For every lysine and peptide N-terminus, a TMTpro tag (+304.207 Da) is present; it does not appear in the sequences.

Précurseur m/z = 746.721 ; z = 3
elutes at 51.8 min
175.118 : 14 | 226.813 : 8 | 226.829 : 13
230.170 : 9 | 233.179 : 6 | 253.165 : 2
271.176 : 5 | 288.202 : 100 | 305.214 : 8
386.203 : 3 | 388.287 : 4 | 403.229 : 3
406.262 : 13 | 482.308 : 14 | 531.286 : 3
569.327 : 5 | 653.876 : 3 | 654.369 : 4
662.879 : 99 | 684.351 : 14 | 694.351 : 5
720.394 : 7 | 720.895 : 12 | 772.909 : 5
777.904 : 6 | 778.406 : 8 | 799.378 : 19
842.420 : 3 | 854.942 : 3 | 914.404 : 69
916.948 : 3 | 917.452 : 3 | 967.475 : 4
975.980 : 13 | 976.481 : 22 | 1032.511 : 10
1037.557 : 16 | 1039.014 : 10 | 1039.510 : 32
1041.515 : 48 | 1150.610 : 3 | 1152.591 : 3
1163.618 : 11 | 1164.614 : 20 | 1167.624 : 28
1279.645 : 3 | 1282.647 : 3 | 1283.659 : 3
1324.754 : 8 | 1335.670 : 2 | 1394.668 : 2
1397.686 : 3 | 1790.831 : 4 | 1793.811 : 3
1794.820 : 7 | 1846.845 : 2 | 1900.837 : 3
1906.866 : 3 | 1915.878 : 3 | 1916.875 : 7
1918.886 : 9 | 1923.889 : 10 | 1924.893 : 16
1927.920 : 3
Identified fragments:
- y2, 288.202
- y8++, 662.879
- b5, 914.404
- b11++ isotope, 976.481
- b4, 799.378
- PTKYQD internal, 1037.557
- b3, 684.351
- y1, 175.118
- b1, 406.262
- b11++, 975.980
- y9++ isotope, 720.895
- y8, 1324.754
- y10++ isotope, 778.406
- intact tag, 305.214
- y9++, 720.394
- y10++, 777.904
- y5, 694.351
- b8++, 772.909
- y2-NH3, 271.176
- b2, 569.327
- y8-NH3++, 654.369
- b11-NH3++, 967.475
- y4, 531.286
- y12++ isotope, 917.452
- y8-H2O++, 653.876
- y3, 403.229
- y3-NH3, 386.203
- y12++, 916.948
Top hit: TYDDDPTKYQDLR (confidence 99%)
PTMs: only the fixed ones | Share of listed intensity explained: 60% | Neutral mass: 2237.141 Da | Order not shown by the fragments: P6-K8

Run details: Enzyme: trypsin. The data come from Orbitrap Fusion Lumos.